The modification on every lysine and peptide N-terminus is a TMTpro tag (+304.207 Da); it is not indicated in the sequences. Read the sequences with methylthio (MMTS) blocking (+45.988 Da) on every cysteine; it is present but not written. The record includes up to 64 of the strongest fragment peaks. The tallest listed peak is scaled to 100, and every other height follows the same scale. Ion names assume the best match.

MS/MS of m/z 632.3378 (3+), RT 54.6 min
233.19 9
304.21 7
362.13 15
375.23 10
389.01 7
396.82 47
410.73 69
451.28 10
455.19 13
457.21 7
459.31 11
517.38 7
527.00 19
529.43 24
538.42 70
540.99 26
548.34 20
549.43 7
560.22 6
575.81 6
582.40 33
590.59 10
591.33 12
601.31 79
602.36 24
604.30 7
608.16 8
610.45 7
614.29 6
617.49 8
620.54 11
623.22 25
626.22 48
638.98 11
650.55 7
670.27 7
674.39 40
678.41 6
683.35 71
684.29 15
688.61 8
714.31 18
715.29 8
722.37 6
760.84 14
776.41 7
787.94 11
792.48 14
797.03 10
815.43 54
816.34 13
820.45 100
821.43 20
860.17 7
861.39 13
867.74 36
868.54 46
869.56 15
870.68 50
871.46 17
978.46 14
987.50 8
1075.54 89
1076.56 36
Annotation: b5+ = 820.45 | y9+ = 1075.54 | y5+ = 601.31 | b4+ = 683.35 | y9++ = 538.42 | b5++ = 410.73 | y7+ = 815.43 | y9+ 13C = 1076.56 | b8-H2O++ = 582.40 | b7++ = 540.99 | y9-H2O++ = 529.43 | y5+ 13C = 602.36 | b5+ 13C = 821.43 | y6+ = 714.31 | b4+ 13C = 684.29 | y8+ = 978.46 | b11++ = 760.84 | y7+ 13C = 816.34 | b13++ = 861.39 | b8++ = 591.33 | b9-H2O++ = 638.98 | b6++ = 459.31 | a2+ = 451.28 | y3+ = 375.23 | y6+ 13C = 715.29
Possible identities: {"SSFGHPYTIPESLR": "99%"}
PTMs: only the fixed ones
Error: +0.3 ppm
Intensity explained: 59%
Backbone bonds with an ion: 8 of 13
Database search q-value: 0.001
From protein: Tetratricopeptide repeat protein 28 (TTC28, Q96AY4)
Position in protein: 1571-1584
Protein's organism: Homo sapiens
Stretches of unproven order: S1-G4, P10-E11, S12-L13

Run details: The sample was obtained from Homo sapiens. The sample: strain: neuroblastoma cell line expressing inducible ALK-BirA*; material: cells; extract: streptavidin pull-down of biotinylated proteins. The protease here was trypsin. Fragmentation was carried out by CID, with Orbitrap Fusion Lumos as the instrument. MS2 resolution: low (0.5 m/z tolerance).